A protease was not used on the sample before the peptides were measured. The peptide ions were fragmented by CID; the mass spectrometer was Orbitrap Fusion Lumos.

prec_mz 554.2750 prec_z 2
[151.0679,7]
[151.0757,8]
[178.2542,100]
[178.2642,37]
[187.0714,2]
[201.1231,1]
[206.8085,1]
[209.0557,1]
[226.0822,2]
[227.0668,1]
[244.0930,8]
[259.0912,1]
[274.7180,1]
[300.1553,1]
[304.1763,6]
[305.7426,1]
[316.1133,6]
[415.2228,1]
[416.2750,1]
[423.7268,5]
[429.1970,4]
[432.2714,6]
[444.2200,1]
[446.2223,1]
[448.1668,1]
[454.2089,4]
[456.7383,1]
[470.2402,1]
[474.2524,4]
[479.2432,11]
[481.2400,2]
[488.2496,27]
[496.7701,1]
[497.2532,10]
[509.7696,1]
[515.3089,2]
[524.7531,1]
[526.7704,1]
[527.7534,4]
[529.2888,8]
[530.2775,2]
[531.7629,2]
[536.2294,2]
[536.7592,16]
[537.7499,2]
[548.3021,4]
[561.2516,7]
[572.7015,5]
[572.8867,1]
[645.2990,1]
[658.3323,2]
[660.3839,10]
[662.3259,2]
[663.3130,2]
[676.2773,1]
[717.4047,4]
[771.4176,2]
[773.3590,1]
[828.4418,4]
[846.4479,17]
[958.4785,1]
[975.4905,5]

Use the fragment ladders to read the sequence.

For precursor m/z 554.2750 and charge 2+: neutral mass 1106.535 Da.

From a start of water plus a proton (19.018), the y ions read from the C-terminal end:
y 448.1668: +429.1490 = a gap, not read here
y 561.2516: +113.0848 = L/I
y 676.2773: +115.0257 = D
Final y -> MH+: 431.27 = a gap, not read here

For the b series, read from the N-terminus and start from a proton (1.007):
b2 304.1763: +303.1690 = a gap that may be F + R (this step gives no order)
b3 432.2714: +128.0951 = K
b5 660.3839: +228.1125 = a gap that may be D + L/I, or E + V, or M + P (this step gives no order)
b6 717.4047: +57.0208 = G
b7 846.4479: +129.0432 = E
b8 975.4905: +129.0426 = E
MH+ less water exceeds the last b ion by 114.04, corresponding to N

Sequence with mass gaps: [303.1690]KDLGEEN. Leu and Ile weigh the same, so both are written L.

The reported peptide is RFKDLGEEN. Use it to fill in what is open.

Gap 303.1690 -> RF (303.170)
Total: 1106.536 Da calculated, 1106.535 Da from the precursor.

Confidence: 99%
What each peak is: {"y2-H2O": 244.0930, "int LGE": 300.1553, "b2": 304.1763, "int GEE": 316.1133, "b7 2+": 423.7268, "int LGEE": 429.1970, "b3": 432.2714, "y4": 448.1668, "b8-H2O 2+": 479.2432, "b8 2+": 488.2496, "b4-H2O": 529.2888, "b4-NH3": 530.2775, "y5": 561.2516, "b5": 660.3839, "y6": 676.2773, "b6": 717.4047, "b7-H2O": 828.4418, "b7": 846.4479, "b8": 975.4905}